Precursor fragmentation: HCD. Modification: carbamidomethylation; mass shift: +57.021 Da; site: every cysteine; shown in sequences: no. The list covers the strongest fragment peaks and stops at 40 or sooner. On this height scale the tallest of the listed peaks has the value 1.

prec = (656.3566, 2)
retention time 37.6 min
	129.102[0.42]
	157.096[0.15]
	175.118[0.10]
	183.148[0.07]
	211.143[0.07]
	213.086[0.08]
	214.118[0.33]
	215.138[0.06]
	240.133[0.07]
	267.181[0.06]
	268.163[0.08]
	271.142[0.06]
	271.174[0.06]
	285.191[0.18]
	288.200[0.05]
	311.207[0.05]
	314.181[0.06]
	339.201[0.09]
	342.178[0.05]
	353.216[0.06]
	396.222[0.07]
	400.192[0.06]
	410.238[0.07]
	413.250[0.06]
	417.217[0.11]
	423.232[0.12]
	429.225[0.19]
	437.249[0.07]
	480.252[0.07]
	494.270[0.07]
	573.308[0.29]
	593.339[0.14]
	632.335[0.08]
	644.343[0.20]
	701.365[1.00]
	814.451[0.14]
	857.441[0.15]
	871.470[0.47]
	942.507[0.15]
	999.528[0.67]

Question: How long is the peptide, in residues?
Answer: Peptide length = 15 residues.

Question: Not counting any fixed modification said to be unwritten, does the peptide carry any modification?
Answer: No, none.

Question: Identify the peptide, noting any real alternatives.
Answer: GVGVGAGLGAGVNQR
Conf.: very high, 99%

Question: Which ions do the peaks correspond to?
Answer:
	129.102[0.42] a_2
	157.096[0.15] b_2
	175.118[0.10] y_1
	183.148[0.07] unassigned
	211.143[0.07] unassigned
	213.086[0.08] unassigned
	214.118[0.33] b_3
	215.138[0.06] unassigned
	240.133[0.07] unassigned
	267.181[0.06] unassigned
	268.163[0.08] unassigned
	271.142[0.06] unassigned
	271.174[0.06] unassigned
	285.191[0.18] unassigned
	288.200[0.05] unassigned
	311.207[0.05] unassigned
	314.181[0.06] unassigned
	339.201[0.09] unassigned
	342.178[0.05] int. VNQ
	353.216[0.06] unassigned
	396.222[0.07] unassigned
	400.192[0.06] y_3-NH3
	410.238[0.07] unassigned
	413.250[0.06] unassigned
	417.217[0.11] y_3
	423.232[0.12] b_6-H2O
	429.225[0.19] unassigned
	437.249[0.07] unassigned
	480.252[0.07] b_7-H2O
	494.270[0.07] unassigned
	573.308[0.29] y_5
	593.339[0.14] b_8-H2O
	632.335[0.08] unassigned
	644.343[0.20] y_6
	701.365[1.00] y_7
	814.451[0.14] y_8
	857.441[0.15] unassigned
	871.470[0.47] y_9
	942.507[0.15] y_10
	999.528[0.67] y_11

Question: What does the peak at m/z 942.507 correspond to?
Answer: The ion y_10 accounts for m/z 942.507: the last 10 residues (AGLGAGVNQR), charge 1+.

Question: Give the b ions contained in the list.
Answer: b2 and b3.